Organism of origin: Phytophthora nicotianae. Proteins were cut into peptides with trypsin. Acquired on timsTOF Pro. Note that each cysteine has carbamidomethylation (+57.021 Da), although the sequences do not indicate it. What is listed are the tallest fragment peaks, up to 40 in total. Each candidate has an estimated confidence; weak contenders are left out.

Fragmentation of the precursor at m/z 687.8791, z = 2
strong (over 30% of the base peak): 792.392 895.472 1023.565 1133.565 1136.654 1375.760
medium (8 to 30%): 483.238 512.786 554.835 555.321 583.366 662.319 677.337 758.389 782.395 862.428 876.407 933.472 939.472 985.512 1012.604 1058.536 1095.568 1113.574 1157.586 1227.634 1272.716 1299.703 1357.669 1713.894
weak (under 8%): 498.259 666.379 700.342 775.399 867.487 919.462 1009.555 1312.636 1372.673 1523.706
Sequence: LKPPFPANTGLYG
Confidence: near certain
Mods: none
Backbone bonds with an ion: 6 of 12
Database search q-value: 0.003
Neutral mass: 1373.744 Da
Residues the ladder does not order: L1-K2, P6-G10
Fragment ions:
  583.366 b5+
  677.337 y7-H2O+
  792.392 y8+
  939.472 y9+
  1023.565 b10+
  1133.565 y11+
  1136.654 b11+
  1299.703 b12+